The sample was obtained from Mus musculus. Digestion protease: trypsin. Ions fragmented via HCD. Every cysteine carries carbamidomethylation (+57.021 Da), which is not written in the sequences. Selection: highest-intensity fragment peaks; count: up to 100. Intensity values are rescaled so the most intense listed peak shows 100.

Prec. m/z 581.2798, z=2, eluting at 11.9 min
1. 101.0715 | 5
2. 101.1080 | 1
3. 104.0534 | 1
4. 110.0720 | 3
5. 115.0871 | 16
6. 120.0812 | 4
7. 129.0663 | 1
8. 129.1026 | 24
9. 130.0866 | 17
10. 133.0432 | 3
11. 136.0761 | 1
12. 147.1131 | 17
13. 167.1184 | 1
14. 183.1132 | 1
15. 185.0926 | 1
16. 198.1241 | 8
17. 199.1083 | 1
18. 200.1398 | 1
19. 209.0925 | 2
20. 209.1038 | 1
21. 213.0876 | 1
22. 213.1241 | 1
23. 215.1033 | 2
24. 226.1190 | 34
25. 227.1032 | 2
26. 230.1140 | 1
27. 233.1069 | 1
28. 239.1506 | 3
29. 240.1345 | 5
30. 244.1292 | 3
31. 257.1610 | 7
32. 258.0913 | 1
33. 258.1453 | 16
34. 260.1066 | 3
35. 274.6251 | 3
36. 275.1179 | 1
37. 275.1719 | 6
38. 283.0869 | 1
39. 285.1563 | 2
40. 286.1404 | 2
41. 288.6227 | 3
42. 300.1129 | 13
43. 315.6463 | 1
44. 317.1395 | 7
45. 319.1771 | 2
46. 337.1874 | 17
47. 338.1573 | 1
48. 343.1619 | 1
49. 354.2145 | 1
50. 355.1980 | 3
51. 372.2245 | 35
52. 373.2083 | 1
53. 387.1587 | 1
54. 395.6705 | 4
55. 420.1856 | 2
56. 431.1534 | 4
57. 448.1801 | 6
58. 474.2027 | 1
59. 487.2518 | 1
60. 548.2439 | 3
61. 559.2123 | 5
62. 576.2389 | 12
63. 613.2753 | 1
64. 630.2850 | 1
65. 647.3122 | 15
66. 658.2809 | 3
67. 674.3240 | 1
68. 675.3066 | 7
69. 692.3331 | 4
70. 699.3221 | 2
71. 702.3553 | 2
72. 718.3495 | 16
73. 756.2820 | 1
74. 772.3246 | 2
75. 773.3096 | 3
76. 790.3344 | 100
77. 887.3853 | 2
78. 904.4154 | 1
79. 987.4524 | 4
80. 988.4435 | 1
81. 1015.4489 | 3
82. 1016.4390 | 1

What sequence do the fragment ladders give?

The precursor's neutral mass is 1160.545 Da, given m/z 581.2798 and charge 2+.

From a start of water plus a proton (19.018), the y ions read from the C-terminal end:
y1 147.1131: +128.0953 = K
y2 275.1719: +128.0588 = Q
y3 372.2245: +97.0526 = P
y4 487.2518: +115.0273 = D
Gap between the last y ion and the whole peptide (MH+): 674.30 = a gap, not read here

b ladder from the N-terminus, baseline proton = 1.007:
b2 317.1395: +316.1322 = maybe C(+57.02) + R; order not shown
b3 448.1801: +131.0406 = M
b4 576.2389: +128.0588 = Q
b5 675.3066: +99.0677 = V
b6 790.3344: +115.0278 = D
b7 887.3853: +97.0509 = P
b8 1015.4489: +128.0636 = Q
Last b ion to MH+ minus water: 128.09 = K

These steps get as far as (316.1322 Da)MQVDPQK, leaving the gaps open.

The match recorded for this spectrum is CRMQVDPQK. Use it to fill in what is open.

316.1322 = C[Carbamidomethyl]R (calculated 316.132)
Calculated mass 1160.543 Da; observed 1160.545 Da.

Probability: 99%
Annotated peaks:
790.3344 b(6)
372.2245 y(3)
226.1190 PQ internal
129.1026 y(1)-H2O
147.1131 y(1)
130.0866 y(1)-NH3
258.1453 y(2)-NH3
647.3122 a(5)
300.1129 b(2)-NH3
576.2389 b(4)
198.1241 PQ-CO internal
257.1610 y(2)-H2O
317.1395 b(2)
675.3066 b(5)
275.1719 y(2)
448.1801 b(3)
101.0715 Q immonium
559.2123 b(4)-NH3
431.1534 b(3)-NH3
987.4524 a(8)
395.6705 b(6)^2+
355.1980 y(3)-NH3
288.6227 b(4)^2+
548.2439 a(4)
260.1066 MQ internal
773.3096 b(6)-NH3
244.1292 y(4)^2+
133.0432 a(1)
1015.4489 b(8)
658.2809 b(5)-NH3
887.3853 b(7)
772.3246 b(6)-H2O
420.1856 a(3)
215.1033 VD internal
185.0926 DP-CO internal
354.2145 y(3)-H2O
104.0534 M immonium
213.0876 DP internal
343.1619 QVD internal
338.1573 b(5)^2+
387.1587 b(6)-NH3^2+
101.1080 K immonium
487.2518 y(4)
474.2027 MQVD internal